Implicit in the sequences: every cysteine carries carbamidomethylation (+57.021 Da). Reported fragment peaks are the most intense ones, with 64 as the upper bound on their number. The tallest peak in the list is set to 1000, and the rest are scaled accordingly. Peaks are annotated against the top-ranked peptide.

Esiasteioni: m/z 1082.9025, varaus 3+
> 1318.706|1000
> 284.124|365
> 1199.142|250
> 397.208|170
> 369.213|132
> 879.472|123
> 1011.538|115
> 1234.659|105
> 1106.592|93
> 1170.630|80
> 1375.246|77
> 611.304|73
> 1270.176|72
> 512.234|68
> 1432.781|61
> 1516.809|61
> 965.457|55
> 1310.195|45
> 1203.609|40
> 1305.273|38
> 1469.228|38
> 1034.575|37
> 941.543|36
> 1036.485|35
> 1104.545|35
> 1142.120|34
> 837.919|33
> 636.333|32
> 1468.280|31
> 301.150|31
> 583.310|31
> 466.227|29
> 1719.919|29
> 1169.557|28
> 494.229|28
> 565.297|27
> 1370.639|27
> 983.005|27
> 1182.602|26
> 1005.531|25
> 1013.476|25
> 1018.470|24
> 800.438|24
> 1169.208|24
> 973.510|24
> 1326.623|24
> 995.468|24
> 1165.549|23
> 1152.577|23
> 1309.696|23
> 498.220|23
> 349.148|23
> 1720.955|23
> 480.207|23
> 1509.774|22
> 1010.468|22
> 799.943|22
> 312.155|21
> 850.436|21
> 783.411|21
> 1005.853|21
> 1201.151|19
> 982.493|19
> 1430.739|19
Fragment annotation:
* 799.94 = y15++
* 941.54 = y18++
* 1034.58 = y20++
* 1106.59 = y22++
* 1142.12 = y23++
* 1170.63 = y24++
* 1199.14 = y25++
* 1234.66 = y26++
* 1270.18 = y27++
* 1318.71 = y28++
* 1375.25 = y29++
* 1468.28 = y31++
* 1516.81 = y32++
* 1011.54 = y32+++
* 312.16 = b3+
* 498.22 = b5+
* 611.30 = b6+
* 850.44 = b9+
* 1309.70 = y28-H2O++
* 1310.20 = y28-NH3++
* 480.21 = b5-H2O+
* 583.31 = a6+
* 284.12 = internal-PAD
* 397.21 = internal-PADL
* 565.30 = internal-PADLPA
* 800.44 = y15++ isotope
Peptide call: DVPADLPAAGGAGSGEGLIGGAININTPSRPVFR (90%)
PTMs: none | Monoisotopic mass: 3245.6793 Da | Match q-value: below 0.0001 | Protein match: RNA helicase (A0A7M7GA21) | Residues: 79-112 | Taxon: Nasonia vitripennis | Order taken from the database: D1-V2, A4-D5, G13-S14, G15-E16, G17-I19, G20-R34

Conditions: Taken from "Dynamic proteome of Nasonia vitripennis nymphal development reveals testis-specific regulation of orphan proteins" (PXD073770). The sample was sourced from Nasonia vitripennis. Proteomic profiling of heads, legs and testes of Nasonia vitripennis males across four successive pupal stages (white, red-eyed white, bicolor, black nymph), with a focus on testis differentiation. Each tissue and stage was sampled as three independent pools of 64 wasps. Proteolytic enzyme: trypsin. Note that the instrument was Q Exactive HF.